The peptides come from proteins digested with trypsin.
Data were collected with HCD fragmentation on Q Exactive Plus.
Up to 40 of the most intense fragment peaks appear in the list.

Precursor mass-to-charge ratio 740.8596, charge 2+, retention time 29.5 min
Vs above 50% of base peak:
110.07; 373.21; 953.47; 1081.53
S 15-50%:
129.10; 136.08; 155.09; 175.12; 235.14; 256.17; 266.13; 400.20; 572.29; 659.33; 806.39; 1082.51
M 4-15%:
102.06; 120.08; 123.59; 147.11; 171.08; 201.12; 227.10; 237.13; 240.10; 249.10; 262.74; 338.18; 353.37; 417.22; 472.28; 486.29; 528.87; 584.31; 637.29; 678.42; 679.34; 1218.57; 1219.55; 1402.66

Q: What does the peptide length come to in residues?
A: Residues: 11.

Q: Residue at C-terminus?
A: Arginine, R.

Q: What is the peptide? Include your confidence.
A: YVHQFFSPHYR
Reliability: high

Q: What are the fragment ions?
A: y1 at 175.12; y2 at 338.18; y4 at 572.29; y5 at 659.33; y6 at 806.39; y7 at 953.47; y8 at 1081.53; b3 at 400.20; a2 at 235.14; int(VH) at 237.13; int(HQ) at 266.13; immonium H at 110.07; immonium F at 120.08; immonium Y at 136.08

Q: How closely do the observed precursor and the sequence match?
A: With a calculated m/z of 740.8597, the error comes to -0.1 ppm.

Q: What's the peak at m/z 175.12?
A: The peak at m/z 175.12 is the ion y1, which here means the last residue (R), charge 1+.